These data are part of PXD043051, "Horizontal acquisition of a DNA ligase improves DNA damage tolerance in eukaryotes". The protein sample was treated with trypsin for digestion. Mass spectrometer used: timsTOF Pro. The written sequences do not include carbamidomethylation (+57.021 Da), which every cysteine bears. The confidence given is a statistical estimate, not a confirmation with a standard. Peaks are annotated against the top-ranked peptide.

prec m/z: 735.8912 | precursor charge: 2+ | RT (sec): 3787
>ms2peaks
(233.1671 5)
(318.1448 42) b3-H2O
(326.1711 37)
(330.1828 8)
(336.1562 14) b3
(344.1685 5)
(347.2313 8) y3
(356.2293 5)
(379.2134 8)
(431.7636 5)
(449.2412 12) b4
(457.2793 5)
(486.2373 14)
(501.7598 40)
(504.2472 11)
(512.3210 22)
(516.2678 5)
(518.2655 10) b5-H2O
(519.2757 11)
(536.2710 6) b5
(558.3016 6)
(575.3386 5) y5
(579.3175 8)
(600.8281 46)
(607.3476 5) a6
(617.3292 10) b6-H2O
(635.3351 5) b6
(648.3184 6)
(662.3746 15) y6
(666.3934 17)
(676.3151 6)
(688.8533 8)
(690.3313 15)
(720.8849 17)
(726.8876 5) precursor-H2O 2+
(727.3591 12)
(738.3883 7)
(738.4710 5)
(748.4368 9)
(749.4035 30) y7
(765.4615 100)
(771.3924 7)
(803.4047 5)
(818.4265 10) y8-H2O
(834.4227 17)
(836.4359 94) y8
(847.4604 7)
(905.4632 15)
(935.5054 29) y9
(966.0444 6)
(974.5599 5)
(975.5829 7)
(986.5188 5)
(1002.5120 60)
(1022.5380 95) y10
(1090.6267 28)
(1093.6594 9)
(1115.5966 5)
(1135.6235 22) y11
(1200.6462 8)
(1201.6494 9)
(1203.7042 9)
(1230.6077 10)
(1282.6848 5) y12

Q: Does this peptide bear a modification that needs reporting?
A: No, none.

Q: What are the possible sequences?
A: STFISVSSSDLLSK
How sure: 99%